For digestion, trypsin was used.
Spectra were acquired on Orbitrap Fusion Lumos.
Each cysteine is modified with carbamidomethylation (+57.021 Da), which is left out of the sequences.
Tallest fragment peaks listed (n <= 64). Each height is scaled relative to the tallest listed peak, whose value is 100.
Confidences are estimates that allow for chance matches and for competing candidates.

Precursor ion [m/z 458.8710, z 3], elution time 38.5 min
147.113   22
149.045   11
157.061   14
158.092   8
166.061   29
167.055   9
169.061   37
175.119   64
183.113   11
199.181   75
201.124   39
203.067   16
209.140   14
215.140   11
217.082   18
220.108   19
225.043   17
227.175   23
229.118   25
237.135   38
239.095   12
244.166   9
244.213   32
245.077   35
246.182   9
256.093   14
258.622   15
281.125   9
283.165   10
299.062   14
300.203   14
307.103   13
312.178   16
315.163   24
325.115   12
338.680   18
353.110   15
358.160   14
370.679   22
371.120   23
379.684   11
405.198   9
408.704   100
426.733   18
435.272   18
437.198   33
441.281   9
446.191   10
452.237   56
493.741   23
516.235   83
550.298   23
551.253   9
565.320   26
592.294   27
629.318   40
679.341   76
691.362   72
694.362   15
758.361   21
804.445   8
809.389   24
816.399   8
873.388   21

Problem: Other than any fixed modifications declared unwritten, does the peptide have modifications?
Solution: Yes. Modification entry: oxidation on M10.

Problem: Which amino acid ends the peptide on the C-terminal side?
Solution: Arginine, i.e. R.

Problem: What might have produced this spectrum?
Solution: EGSDLDELGM(+15.99)HR (confidence 99%)

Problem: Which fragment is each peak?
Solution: 158.092 y1-NH3; 169.061 b2-H2O; 175.119 y1; 256.093 b3-H2O; 258.622 y4^2; 283.165 y5-CH4SO^2; 312.178 y2; 315.163 y5^2; 358.160 internal LDE; 370.679 y6-H2O^2; 371.120 b4-H2O; 379.684 y6^2; 405.198 y7-CH4SO^2; 437.198 y7^2; 452.237 y4-CH4SO; 493.741 y8^2; 516.235 y4; 551.253 y9^2; 565.320 y5-CH4SO; 629.318 y5; 694.362 y6-CH4SO; 758.361 y6; 809.389 y7-CH4SO; 873.388 y7
Probable second peptide in the scan: VHEDLFR, charge 2, m/z 458.24; its peaks: 237.135 b2; 435.272 y3; 550.298 y4; 679.341 y5; 816.399 y6